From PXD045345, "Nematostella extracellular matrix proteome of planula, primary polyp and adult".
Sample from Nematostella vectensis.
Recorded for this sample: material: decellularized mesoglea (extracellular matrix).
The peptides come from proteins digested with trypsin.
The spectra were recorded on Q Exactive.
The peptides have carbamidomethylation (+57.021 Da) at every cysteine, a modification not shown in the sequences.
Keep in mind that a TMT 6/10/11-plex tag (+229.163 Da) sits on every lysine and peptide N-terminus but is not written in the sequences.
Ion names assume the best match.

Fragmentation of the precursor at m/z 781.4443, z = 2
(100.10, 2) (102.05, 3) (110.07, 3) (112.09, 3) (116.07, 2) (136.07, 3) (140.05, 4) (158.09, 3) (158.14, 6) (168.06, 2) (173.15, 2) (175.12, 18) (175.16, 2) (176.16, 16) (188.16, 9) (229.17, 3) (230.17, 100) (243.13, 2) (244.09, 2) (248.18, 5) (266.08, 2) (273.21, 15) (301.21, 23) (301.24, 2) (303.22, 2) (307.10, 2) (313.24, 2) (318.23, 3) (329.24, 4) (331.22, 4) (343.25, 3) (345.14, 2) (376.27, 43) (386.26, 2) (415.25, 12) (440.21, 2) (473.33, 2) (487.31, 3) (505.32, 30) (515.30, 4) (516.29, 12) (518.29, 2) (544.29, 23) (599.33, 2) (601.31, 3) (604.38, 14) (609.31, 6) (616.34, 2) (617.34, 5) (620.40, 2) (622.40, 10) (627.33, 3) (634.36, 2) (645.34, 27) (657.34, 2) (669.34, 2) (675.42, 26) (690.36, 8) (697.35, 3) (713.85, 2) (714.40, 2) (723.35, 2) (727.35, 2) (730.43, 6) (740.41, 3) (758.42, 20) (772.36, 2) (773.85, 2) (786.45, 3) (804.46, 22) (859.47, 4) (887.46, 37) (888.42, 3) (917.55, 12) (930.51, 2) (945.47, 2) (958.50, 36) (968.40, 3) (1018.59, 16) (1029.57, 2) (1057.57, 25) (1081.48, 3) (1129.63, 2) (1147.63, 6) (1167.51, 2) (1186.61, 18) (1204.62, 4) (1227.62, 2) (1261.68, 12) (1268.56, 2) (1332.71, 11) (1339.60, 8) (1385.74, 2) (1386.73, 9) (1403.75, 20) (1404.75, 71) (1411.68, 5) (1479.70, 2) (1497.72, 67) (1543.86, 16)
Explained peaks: 102.05 [immonium E], 230.17 [whole tag], 243.13 [int. IE], 244.09 [int. NE], 273.21 [a1], 301.21 [b1], 345.14 [int. NET], 376.27 [y1], 415.25 [b2], 487.31 [y2-H2O], 505.32 [y2], 516.29 [a3], 544.29 [b3], 604.38 [y3], 617.34 [a4], 627.33 [b4-H2O], 645.34 [b4], 675.42 [y4], 730.43 [a5], 740.41 [b5-H2O], 758.42 [b5], 786.45 [y5-H2O], 804.46 [y5], 859.47 [a6], 887.46 [b6], 917.55 [y6], 930.51 [a7], 958.50 [b7], 1018.59 [y7], 1029.57 [a8], 1057.57 [b8], 1129.63 [y8-H2O], 1147.63 [y8], 1186.61 [b9], 1261.68 [y9]
ID: ANETIEAVEK 99%
Modified residues: only the fixed ones; Calculated monoisotopic mass: 1560.8765 Da; Matched intensity: 59%; Bond coverage: 9 of 9; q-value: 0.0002; From protein: L27 domain-containing protein (NEMVEDRAFT_v1g68174, A7RR64); Residues: 69-78